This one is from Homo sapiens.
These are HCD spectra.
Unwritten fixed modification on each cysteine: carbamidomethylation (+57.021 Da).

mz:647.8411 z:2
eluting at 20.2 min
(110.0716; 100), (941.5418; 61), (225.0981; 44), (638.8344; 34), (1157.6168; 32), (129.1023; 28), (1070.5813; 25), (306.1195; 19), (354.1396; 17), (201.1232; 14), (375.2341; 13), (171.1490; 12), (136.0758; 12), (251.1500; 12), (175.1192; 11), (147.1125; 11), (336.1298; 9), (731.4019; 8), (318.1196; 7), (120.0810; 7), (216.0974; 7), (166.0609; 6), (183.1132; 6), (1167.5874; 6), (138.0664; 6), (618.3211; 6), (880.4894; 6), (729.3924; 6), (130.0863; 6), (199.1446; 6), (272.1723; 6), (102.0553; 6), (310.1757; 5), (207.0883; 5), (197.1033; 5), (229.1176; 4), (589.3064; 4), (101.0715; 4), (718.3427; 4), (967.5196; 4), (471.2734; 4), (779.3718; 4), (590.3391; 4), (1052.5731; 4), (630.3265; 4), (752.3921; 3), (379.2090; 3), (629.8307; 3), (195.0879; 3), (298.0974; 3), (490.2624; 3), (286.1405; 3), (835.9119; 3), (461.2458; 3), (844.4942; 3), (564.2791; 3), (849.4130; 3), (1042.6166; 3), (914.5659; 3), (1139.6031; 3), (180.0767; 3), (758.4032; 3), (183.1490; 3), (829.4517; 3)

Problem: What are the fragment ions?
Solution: 175.1192 [y1+ +R] | 375.2341 [y3+ +LS] | 490.2624 [y4+ +D] | 618.3211 [y5+ +Q] | 731.4019 [y6+ +L] | 844.4942 [y7+ +I] | 941.5418 [y8+ +P] | 471.2734 [y8++] | 1070.5813 [y9+ +E] | 1157.6168 [y10+ +S] | 225.0981 [b2+ +HS] | 354.1396 [b3+ +E] | 564.2791 [b5+ +PI] | 1052.5731 [y9-H2O+] | 1139.6031 [y10-H2O+] | 207.0883 [b2-H2O+] | 336.1298 [b3-H2O+] | 197.1033 [a2+] | 638.8344 [p-H2O++] | 183.1132 [LS-H2O internal] | 201.1232 [LS internal] | 229.1176 [DL internal] | 101.0715 [immonium Q] | 102.0553 [immonium E] | 110.0716 [immonium H]

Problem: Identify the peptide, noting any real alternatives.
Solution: {"HSEPILQDLSR": "firm, 99%"}